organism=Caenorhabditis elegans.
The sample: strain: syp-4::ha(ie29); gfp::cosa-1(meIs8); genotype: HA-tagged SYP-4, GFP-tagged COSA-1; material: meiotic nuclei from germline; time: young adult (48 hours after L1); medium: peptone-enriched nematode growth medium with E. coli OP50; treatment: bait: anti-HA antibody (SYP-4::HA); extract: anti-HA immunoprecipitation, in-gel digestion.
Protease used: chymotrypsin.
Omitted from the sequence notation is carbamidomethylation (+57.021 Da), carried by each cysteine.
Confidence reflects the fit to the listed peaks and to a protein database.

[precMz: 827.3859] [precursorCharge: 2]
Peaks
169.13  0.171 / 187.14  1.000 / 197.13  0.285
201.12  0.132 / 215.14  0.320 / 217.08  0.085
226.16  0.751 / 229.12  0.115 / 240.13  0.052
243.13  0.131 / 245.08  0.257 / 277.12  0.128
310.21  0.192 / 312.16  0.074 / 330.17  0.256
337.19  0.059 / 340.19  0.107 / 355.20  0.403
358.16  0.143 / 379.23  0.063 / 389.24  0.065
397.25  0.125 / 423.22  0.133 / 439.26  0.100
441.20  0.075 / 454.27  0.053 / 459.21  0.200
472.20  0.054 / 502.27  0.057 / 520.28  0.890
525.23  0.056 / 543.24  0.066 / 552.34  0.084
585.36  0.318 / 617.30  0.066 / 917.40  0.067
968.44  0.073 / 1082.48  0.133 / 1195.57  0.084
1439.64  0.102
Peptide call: TLDELNADFDPKEF, confident
PTMs: none | Formula: C74H108N16O27 | Precursor mass error: +0.2 ppm | Explained intensity: 80% | Cleavages seen: 7 of 13 | Protein's organism: Caenorhabditis elegans | Observed mass: 1652.757 Da | Stretches of unproven order: T1-L2, A7-D10, K12-F14
Ions assigned:
a2+ 187.14
b2-H2O+ 197.13
int LD-CO 201.12
b2+ 215.14
int DE-CO 217.08
int PK 226.16
int LD 229.12
int EL 243.13
int DE 245.08
y2-H2O+ 277.12
b3-H2O+ 312.16
b3+ 330.17
int PKE-H2O 337.19
int PKE 355.20
int LDE 358.16
y3+ 423.22
b4-H2O+ 441.20
b4+ 459.21
int DELN 472.20
y4-H2O+ 502.27
y4+ 520.28
y5-H2O+ 617.30
y8+ 968.44
y9+ 1082.48
y10+ 1195.57
y12+ 1439.64